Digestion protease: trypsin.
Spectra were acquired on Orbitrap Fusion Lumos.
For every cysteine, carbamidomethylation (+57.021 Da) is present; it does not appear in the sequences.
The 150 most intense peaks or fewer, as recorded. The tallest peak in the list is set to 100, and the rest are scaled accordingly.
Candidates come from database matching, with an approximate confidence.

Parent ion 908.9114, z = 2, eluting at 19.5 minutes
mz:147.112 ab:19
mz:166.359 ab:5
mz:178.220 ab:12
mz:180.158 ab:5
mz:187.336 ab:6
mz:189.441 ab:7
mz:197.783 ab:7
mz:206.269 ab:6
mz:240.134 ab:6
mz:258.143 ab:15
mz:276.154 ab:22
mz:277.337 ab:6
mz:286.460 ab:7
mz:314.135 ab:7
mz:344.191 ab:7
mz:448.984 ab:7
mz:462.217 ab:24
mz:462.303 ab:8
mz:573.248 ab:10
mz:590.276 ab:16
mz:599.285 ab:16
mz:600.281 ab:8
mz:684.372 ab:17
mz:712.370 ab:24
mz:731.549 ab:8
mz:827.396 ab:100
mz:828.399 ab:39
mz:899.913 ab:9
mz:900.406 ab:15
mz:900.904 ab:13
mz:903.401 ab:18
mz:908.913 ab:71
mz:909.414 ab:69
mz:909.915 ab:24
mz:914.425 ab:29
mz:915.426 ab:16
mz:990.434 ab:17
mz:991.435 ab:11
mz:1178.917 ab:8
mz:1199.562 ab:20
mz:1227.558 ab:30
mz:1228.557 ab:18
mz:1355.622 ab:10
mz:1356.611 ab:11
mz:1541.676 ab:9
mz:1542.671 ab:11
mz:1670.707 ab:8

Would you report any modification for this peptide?
No, none to report.

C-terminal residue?
Residue: lysine (K).

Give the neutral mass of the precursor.
First m/z − 1.00728, then × 2: 1815.808 Da.

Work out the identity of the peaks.
147.112  y1 +K
276.154  y2 +E
462.217  y4 +GE
590.276  y5 +Q
903.401  y8 +PSE
990.434  y9 +S
599.285  b5
712.370  b6 +I
827.396  b7 +D
914.425  b8 +S
1227.558  b11 +PSE
1355.622  b12 +Q
1541.676  b14 +GE
1670.707  b15 +E
258.143  y2-H2O
573.248  y5-NH3
684.372  a6
1199.562  a11
899.913  p-H2O(2+)
900.406  p-NH3(2+)
908.913  p(2+)
314.135  internal PSE
828.399  b7 M+1
900.904  p-NH3(2+) M+1
909.414  p(2+) M+1
909.915  p(2+) M+2
915.426  b8 M+1
991.435  y9 M+1
1228.557  b11 M+1
1542.671  b14 M+1

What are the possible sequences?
{"REANQIDSPSEQGEEK": "very high, 99%"}

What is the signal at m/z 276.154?
Ion: y2. m/z: 276.154. Corresponds to the last 2 residues (EK), charge 1+.

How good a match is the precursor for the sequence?
The error is -8.4 ppm, given a calculated m/z of 908.9190.